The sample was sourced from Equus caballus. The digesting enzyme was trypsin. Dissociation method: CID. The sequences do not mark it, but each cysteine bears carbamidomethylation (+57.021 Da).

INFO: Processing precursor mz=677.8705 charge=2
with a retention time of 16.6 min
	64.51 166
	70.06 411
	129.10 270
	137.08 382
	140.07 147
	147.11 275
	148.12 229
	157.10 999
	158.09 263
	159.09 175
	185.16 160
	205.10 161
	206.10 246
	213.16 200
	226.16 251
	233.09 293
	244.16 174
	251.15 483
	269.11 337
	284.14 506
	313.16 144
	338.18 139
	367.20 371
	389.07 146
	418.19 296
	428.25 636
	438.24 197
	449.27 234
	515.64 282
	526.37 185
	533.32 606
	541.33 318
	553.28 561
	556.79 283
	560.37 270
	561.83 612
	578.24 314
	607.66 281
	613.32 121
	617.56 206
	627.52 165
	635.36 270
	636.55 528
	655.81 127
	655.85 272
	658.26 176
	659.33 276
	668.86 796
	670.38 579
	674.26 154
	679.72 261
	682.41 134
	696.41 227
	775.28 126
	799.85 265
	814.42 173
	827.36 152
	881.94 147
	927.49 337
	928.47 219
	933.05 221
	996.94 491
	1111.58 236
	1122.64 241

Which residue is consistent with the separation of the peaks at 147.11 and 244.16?
The residue matching the gap of 97.05 is proline (P), residue mass 97.05.

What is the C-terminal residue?
That is lysine (K).

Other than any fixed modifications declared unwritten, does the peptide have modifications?
Modifications to report: none.

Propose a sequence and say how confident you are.
  TMGPAKVELPSPK	almost certain, 99%

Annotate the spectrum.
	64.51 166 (?)
	70.06 411 (P immonium)
	129.10 270 (y(1)-H2O)
	137.08 382 (?)
	140.07 147 (?)
	147.11 275 (y(1))
	148.12 229 (?)
	157.10 999 (?)
	158.09 263 (?)
	159.09 175 (?)
	185.16 160 (?)
	205.10 161 (a(2))
	206.10 246 (?)
	213.16 200 (?)
	226.16 251 (?)
	233.09 293 (b(2))
	244.16 174 (y(2))
	251.15 483 (?)
	269.11 337 (?)
	284.14 506 (?)
	313.16 144 (?)
	338.18 139 (?)
	367.20 371 (?)
	389.07 146 (?)
	418.19 296 (?)
	428.25 636 (y(4))
	438.24 197 (?)
	449.27 234 (y(8)^2)
	515.64 282 (?)
	526.37 185 (?)
	533.32 606 (y(10)^2)
	541.33 318 (y(5))
	553.28 561 (?)
	556.79 283 (?)
	560.37 270 (?)
	561.83 612 (y(11)^2)
	578.24 314 (?)
	607.66 281 (?)
	613.32 121 (?)
	617.56 206 (?)
	627.52 165 (?)
	635.36 270 (?)
	636.55 528 (?)
	655.81 127 (?)
	655.85 272 (?)
	658.26 176 (?)
	659.33 276 (?)
	668.86 796 (parent-H2O^2)
	670.38 579 (y(6))
	674.26 154 (?)
	679.72 261 (?)
	682.41 134 (?)
	696.41 227 (?)
	775.28 126 (?)
	799.85 265 (?)
	814.42 173 (b(8))
	827.36 152 (?)
	881.94 147 (?)
	927.49 337 (b(9))
	928.47 219 (?)
	933.05 221 (?)
	996.94 491 (?)
	1111.58 236 (b(11))
	1122.64 241 (y(11))